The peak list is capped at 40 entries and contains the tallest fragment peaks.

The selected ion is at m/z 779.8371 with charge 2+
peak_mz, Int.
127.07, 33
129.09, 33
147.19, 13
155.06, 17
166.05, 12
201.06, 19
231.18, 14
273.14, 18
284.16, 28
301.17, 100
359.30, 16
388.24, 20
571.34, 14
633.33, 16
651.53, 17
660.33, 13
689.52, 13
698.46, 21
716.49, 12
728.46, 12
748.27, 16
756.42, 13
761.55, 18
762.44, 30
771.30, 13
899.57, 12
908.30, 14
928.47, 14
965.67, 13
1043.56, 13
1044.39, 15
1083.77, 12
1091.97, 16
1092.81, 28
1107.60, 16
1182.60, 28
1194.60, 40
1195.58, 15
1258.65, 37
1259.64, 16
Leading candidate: YHSSTSGDEM(ox)TSLK (prob. 0.90)
Mods: oxidation on M10
Elemental formula: C63H99N17O27S
Calculated mass: 1557.6617 Da
Mass error: -1.3 ppm
Bonds covered: 4 of 13
Neutral mass: 1557.660 Da
Order not fixed by the main ion series: S4-L13
Peaks accounted for: 129.09 [y1-18]; 147.19 [y1]; 273.14 [a2]; 301.17 [b2]; 388.24 [b3]; 689.52 [y13-18(2+)]; 698.46 [y13(2+)]; 1194.60 [b11-18]; 1195.58 [b11-18+i]; 1258.65 [y12]; 1259.64 [y12+i]

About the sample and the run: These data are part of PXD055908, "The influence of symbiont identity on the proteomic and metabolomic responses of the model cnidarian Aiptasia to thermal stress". organism=Exaiptasia diaphana. Sample conditions: material: host tissue fraction (symbionts removed). Proteins were proteolysed with trypsin. MS2 spectra: HCD, acquired on Orbitrap Fusion Lumos. MS2 resolution: low (0.5 m/z tolerance).